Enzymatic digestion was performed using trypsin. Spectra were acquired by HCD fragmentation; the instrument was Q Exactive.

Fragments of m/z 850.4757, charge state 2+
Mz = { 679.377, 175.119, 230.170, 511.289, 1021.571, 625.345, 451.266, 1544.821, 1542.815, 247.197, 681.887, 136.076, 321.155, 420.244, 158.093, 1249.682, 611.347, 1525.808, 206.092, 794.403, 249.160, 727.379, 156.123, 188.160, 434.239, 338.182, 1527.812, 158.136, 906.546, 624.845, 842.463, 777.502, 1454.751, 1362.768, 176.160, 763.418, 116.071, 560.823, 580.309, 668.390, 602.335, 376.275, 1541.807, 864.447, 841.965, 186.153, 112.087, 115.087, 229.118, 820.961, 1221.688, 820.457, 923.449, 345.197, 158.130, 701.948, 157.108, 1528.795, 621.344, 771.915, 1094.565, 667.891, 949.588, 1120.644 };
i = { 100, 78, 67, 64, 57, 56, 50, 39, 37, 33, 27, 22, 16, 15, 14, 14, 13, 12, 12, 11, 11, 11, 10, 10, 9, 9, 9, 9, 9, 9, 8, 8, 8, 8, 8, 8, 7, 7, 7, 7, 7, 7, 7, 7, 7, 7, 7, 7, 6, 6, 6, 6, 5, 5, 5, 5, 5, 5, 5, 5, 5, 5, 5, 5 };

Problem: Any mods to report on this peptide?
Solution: Yes, namely a TMT 6/10/11-plex tag on the N-terminus, oxidation to kynurenine on W1 and a TMT 6/10/11-plex tag on K2.

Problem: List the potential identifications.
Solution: {"(tmt)-W(kyn)K(tmt)EDVELYR": "90%"}

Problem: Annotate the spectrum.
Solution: y5 (679.377) | y1 (175.119) | intact tag (230.170) | b4^2 (511.289) | b4 (1021.571) | b6^2 (625.345) | y3 (451.266) | b7^2 (681.887) | imm Y (136.076) | y2-17 (321.155) | b1 (420.244) | y1-17 (158.093) | b6 (1249.682) | y6 (794.403) | y3-17 (434.239) | y2 (338.182) | b3 (906.546) | precursor-17^2 iso1 (842.463) | b2 (777.502) | b7 (1362.768) | b8^2 (763.418) | b5^2 (560.823) | y4 (580.309) | internal K(tmt)ED (602.335) | precursor-17^2 (841.965) | imm R-17 (112.087) | internal VE (229.118) | a6 (1221.688) | y7 (923.449) | y1-18 (157.108) | b5 (1120.644)

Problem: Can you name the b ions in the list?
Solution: b1, b2, b3, b4, b5, b6, b7 and b8.

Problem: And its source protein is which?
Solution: Apolipoprotein A-I (Apoa1, Q00623), residues 131 to 139.

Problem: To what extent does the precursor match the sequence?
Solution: Taking 850.4746 as the calculated m/z, the error equals +1.3 ppm.

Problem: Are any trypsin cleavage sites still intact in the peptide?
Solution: 1 found, after K2.